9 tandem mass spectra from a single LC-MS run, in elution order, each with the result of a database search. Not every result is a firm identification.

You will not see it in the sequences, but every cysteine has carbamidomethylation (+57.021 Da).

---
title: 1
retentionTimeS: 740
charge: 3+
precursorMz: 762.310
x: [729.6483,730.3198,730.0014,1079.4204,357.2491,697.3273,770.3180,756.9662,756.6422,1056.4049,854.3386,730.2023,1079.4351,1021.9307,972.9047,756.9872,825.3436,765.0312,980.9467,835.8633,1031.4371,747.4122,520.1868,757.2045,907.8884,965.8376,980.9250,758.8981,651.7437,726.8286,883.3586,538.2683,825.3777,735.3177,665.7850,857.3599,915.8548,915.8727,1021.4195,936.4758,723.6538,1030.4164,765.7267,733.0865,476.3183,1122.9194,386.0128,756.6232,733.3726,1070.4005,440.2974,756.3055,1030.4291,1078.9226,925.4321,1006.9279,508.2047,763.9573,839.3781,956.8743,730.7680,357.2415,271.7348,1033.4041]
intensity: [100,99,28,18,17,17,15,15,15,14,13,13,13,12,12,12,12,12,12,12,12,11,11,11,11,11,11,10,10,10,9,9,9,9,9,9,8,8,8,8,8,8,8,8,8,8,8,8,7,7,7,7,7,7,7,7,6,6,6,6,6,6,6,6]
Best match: KDETSSSSEANS[+79.9663]RCQT[+79.9663]PIK, probability 45%; KDETSSSS[+79.9663]EANSRCQT[+79.9663]PIK, probability 40%; something unlisted, probability 15%
Same sequence; the site is what is uncertain.
Measured neutral mass: 2283.908 Da
Peak assignments, taking the likeliest candidate:
357.2491 y3
440.2974 y4-H3PO4
538.2683 y4
726.8286 y12-H3PO4++
729.6483 prec-H3PO4+++
735.3177 b7
756.3055 prec-H2O+++
756.6422 prec-NH3+++
825.3436 b15-H3PO4++
854.3386 y14-NH3++
857.3599 y15-H3PO4++
907.8884 y16-H3PO4++
915.8548 b16-H3PO4++
956.8743 y16++
1021.4195 y17++
1070.4005 y18-NH3++
1078.9226 y18++

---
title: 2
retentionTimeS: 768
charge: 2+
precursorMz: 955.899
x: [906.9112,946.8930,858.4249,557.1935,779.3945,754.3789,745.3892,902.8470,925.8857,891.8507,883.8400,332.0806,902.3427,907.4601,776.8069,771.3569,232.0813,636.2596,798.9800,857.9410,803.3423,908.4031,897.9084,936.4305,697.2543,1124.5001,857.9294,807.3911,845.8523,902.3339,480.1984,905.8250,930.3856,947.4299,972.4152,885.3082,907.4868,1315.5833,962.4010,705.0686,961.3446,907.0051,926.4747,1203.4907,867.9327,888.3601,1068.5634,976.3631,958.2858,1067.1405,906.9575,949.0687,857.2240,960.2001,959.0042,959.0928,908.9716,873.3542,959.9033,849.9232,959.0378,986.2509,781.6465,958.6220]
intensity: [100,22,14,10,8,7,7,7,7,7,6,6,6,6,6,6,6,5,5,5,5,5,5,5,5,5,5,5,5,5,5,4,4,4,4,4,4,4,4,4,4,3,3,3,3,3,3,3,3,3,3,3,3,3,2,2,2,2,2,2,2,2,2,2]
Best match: RRS[+79.9663]EVVESTTES[+79.9663]QDK, probability 80%; something unlisted, probability 20%
Measured neutral mass: 1909.783 Da
Peak assignments:
480.1984 b3
557.1935 y4
779.3945 a6
807.3911 b6
906.9112 prec-H3PO4++
936.4305 b7
946.8930 prec-H2O++
1124.5001 b9
1203.4907 y10

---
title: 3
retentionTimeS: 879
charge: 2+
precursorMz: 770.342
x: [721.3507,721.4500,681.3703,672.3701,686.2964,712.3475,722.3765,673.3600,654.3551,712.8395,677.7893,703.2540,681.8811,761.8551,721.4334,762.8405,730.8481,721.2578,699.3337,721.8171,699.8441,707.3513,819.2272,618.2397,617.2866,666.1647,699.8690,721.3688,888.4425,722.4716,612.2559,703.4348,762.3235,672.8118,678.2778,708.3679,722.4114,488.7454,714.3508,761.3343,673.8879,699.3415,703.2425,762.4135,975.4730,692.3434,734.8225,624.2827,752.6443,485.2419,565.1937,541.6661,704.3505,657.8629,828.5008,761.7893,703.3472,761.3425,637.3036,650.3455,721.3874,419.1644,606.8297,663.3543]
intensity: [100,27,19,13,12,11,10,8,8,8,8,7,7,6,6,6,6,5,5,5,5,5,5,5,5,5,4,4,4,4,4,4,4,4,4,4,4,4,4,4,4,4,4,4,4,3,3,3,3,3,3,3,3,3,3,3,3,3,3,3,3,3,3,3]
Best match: APQT[+79.9663]SSS[+79.9663]PPPVRR, probability 40%; APQTS[+79.9663]SS[+79.9663]PPPVRR, probability 40%; APQTSS[+79.9663]S[+79.9663]PPPVRR, probability 10%
Same sequence; the site is what is uncertain.
Measured neutral mass: 1538.669 Da
Peak assignments, taking the likeliest candidate:
565.1937 b5
637.3036 y11-H3PO4++
677.7893 y11-NH3++
686.2964 y11++
721.2578 b7-H3PO4
721.3507 prec-H3PO4++
721.4500 y6
734.8225 y12++
761.3343 prec-H2O++
819.2272 b7
888.4425 y7
975.4730 y8

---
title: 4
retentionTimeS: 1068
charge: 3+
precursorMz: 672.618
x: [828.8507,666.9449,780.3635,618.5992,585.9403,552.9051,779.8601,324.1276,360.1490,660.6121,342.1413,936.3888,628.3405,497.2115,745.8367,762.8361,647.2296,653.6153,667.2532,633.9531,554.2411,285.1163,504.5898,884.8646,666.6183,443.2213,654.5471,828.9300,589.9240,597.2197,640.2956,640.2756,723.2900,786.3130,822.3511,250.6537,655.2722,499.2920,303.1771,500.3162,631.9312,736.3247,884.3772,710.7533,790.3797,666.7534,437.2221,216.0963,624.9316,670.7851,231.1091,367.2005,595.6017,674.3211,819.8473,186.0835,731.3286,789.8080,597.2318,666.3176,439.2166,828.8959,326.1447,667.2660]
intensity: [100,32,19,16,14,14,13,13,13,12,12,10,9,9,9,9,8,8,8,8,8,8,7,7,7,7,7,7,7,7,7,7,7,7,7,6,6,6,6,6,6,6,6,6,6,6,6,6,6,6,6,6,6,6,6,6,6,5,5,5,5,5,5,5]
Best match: GSSQPNLSTSHS[+79.9663]EQEYGK, probability 55%; GSSQPNLSTS[+79.9663]HSEQEYGK, probability 15%; GSSQPNLS[+79.9663]TSHSEQEYGK, probability 10%; GSSQPNLST[+79.9663]SHSEQEYGK, probability 5%
Same sequence; the site is what is uncertain.
Measured neutral mass: 2014.832 Da
Peak assignments, taking the likeliest candidate:
216.0963 internal SQ
326.1447 internal TSH
342.1413 b4-H2O
360.1490 b4
367.2005 y3
666.3176 b7-H2O
666.6183 prec-H2O+++
666.7534 y11++
666.9449 prec-NH3+++
667.2532 y11++ 13C
674.3211 y12-H3PO4++
723.2900 y12++
731.3286 y13-H3PO4++
736.3247 y6-NH3
779.8601 y14-H3PO4++
780.3635 y14-H3PO4++ 13C
819.8473 y14-H2O++
822.3511 y7-H3PO4
828.8507 y14++
884.3772 y15-NH3++
936.3888 y16++

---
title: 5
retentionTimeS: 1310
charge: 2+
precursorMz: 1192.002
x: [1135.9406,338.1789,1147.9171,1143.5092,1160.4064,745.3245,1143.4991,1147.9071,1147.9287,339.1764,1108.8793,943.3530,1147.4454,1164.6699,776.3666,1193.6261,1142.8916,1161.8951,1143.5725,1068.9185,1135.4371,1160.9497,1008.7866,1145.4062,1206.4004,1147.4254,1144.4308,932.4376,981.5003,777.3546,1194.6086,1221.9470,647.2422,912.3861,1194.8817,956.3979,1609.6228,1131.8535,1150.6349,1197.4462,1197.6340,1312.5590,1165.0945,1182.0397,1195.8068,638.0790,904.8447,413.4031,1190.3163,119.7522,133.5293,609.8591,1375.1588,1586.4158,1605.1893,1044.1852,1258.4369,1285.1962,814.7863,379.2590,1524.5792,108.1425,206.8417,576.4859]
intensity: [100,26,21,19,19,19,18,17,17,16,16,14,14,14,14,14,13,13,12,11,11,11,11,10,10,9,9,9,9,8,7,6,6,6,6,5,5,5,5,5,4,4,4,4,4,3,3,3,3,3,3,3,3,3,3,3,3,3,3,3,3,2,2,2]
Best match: SVQEGENPDDGVRGS[+79.9663]PPEDYR, probability 90%
Theoretical neutral mass: 2381.9761 Da | Share of listed intensity explained: 10% | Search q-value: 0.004 | Measured neutral mass: 2381.989 Da | Order not shown by the fragments: S1-D9, G11-G14, P16-D19, Y20-R21
Peak assignments:
338.1789 y2
776.3666 y6
943.3530 y7
956.3979 b9
1312.5590 y11

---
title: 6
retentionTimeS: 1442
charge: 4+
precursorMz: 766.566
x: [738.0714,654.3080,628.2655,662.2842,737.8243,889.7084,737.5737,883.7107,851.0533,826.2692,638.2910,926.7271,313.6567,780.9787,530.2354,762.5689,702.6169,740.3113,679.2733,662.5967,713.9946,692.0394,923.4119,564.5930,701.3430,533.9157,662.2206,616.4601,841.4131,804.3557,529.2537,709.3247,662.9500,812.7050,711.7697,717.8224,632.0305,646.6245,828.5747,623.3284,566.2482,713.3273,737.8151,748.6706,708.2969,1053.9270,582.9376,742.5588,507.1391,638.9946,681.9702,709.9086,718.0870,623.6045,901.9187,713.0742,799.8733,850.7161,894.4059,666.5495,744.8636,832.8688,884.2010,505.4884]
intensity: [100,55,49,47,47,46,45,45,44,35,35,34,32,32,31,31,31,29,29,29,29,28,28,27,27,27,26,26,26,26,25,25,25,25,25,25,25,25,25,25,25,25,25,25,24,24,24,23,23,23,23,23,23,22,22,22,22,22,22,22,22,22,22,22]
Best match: VAEPGAEATS[+79.9663]STGEES[+79.9663]GSEHPPAVPMHNK, probability 10%; VAEPGAEATSS[+79.9663]TGEES[+79.9663]GSEHPPAVPMHNK, probability 10%; VAEPGAEATS[+79.9663]STGEESGS[+79.9663]EHPPAVPMHNK, probability 5%; VAEPGAEATSS[+79.9663]TGEESGS[+79.9663]EHPPAVPMHNK, probability 5%; something unlisted, probability 70%
Same sequence; the site is what is uncertain.
Measured neutral mass: 3062.235 Da
Peak assignments, taking the likeliest candidate:
313.6567 y5++
529.2537 y4
628.2655 y17+++
654.3080 b7
799.8733 y15-H3PO4++

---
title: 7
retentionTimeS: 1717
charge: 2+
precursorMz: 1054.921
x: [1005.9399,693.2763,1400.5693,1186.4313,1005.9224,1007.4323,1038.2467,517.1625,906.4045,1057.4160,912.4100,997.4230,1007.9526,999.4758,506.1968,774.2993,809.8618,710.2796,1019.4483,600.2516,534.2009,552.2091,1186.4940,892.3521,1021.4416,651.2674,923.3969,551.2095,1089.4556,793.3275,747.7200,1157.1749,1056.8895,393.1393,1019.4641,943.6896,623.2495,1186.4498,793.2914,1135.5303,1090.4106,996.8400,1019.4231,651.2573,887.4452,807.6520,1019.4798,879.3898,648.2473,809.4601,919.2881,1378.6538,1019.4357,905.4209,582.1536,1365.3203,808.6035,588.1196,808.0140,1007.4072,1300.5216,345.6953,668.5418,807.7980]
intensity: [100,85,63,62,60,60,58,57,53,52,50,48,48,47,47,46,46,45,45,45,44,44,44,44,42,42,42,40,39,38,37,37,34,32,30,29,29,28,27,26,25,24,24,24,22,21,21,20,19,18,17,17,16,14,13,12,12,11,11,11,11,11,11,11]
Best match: DYNASASTIS[+79.9663]PPSSMEEDK, probability 90%
Theoretical neutral mass: 2107.8293 Da | Share of listed intensity explained: 24% | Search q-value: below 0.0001 | Measured neutral mass: 2107.827 Da | Order not shown by the fragments: Y2-N3, A4-S5, A6-S7, T8-I9, P11-S14, M15-K19
Peak assignments:
393.1393 b3
551.2095 b5
651.2674 y5
793.2914 b8-NH3
809.8618 y16-H3PO4++
923.3969 b9
997.4230 y18++
1005.9399 prec-H3PO4++
1019.4357 y9
1090.4106 b10
1186.4313 y10
1400.5693 y12

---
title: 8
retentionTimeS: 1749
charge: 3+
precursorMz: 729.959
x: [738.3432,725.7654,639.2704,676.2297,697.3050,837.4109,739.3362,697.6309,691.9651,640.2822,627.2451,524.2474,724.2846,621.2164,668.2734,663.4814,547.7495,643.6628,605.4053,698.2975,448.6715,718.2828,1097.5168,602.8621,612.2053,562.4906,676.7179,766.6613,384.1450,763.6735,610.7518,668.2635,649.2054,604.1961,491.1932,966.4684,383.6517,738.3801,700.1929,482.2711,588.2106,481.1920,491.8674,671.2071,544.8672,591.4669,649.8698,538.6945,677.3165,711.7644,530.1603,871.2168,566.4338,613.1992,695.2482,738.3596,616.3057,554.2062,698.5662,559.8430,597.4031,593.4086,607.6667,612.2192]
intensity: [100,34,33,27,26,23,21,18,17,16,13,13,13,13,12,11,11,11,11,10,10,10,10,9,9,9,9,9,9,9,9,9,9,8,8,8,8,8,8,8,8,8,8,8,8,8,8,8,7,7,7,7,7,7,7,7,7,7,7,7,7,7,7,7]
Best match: QTRS[+79.9663]SGS[+79.9663]ETEQVVDFSDR, probability 15%; QTRSS[+79.9663]GS[+79.9663]ETEQVVDFSDR, probability 15%; QTRS[+79.9663]S[+79.9663]GSETEQVVDFSDR, probability 10%; QTRS[+79.9663]SGSET[+79.9663]EQVVDFSDR, probability 10%; something unlisted, probability 50%
Same sequence; the site is what is uncertain.
Measured neutral mass: 2186.855 Da
Peak assignments, taking the likeliest candidate:
383.6517 b7-H3PO4++
524.2474 y4
547.7495 y9++
612.2053 b10++
627.2451 b11-H3PO4++
639.2704 y5
676.2297 b11++
697.3050 prec-H3PO4+++
724.2846 prec-NH3+++
725.7654 b12++
738.3432 y6
837.4109 y7

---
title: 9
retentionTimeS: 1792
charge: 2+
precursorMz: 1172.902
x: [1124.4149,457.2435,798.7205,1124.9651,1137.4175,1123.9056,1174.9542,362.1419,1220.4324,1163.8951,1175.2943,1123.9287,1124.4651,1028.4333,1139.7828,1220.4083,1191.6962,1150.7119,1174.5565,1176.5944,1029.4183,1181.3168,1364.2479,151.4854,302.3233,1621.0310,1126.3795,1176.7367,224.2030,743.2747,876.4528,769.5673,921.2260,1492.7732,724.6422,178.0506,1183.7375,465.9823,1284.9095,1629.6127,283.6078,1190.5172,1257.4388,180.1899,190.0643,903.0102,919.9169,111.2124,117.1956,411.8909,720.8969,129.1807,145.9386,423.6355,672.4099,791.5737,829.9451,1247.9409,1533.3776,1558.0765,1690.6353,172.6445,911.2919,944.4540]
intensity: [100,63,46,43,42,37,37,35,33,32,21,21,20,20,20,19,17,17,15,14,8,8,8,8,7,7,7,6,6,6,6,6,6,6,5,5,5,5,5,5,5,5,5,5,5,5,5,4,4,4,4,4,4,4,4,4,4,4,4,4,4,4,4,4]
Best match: TNREDCFES[+79.9663]ES[+79.9663]EDEFYK, probability 20%; T[+79.9663]NREDCFES[+79.9663]ESEDEFYK, probability 15%; T[+79.9663]NREDCFESES[+79.9663]EDEFYK, probability 15%; T[+79.9663]NREDCFESESEDEFY[+79.9663]K, probability 5%; something unlisted, probability 45%
Same sequence; the site is what is uncertain.
Measured neutral mass: 2343.789 Da
Peak assignments, taking the likeliest candidate:
457.2435 y3
1028.4333 y8-H3PO4
1123.9056 prec-H3PO4++
1126.3795 y8
1163.8951 prec-H2O++

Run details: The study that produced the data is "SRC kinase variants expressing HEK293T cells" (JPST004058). The biological material was derived from Homo sapiens. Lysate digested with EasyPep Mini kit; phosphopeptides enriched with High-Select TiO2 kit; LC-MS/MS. Recorded for this sample: strain: HEK293T; material: cell lysate; extract: TiO2 phosphopeptide enrichment. Digestion of the proteins employed trypsin.